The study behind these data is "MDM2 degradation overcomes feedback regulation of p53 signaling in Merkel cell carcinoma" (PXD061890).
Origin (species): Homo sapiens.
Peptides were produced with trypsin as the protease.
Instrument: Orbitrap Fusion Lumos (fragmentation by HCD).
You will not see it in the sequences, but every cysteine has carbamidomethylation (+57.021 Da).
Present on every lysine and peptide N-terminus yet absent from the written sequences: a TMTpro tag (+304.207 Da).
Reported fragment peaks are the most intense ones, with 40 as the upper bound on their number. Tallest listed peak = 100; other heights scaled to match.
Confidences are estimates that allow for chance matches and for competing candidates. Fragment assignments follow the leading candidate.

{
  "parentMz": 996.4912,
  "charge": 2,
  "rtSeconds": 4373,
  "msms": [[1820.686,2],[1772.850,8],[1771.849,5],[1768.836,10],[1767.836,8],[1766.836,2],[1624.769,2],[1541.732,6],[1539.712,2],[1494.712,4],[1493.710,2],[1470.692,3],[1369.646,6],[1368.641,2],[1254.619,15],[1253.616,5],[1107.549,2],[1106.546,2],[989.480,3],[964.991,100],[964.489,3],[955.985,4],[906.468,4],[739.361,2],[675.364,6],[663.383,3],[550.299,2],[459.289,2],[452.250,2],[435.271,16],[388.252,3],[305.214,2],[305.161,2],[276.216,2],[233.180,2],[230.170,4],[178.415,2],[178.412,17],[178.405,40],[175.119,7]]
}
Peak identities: 175.119 y1 +R | 435.271 y3 +LF | 550.299 y4 +D | 663.383 y5 +L | 906.468 y7 +NE | 1106.546 y9 +AE | 1253.616 y10 +F | 1368.641 y11 +D | 452.250 b1 +M[Oxidation] | 739.361 b4 +ATD | 305.161 y2-17 | 459.289 b2-64 | 675.364 b4-64 | 1493.710 b11-64 | 964.489 precursor-64(2+) | 305.214 whole tag | 1107.549 y9+i
Candidate: M[Oxidation]ATDFAENELDLFR
ID confidence: firm, 99%
Mods: oxidation on M1
Calculated monoisotopic mass: 1990.9631 Da
Precursor error: +2.4 ppm
Intensity explained: 21%
Source protein: Non-structural maintenance of chromosomes element 1 homolog (NSMCE1, Q8WV22)
Taxon: Homo sapiens
Order not shown by the fragments: A2-T3, A6-E7, N8-E9, L12-F13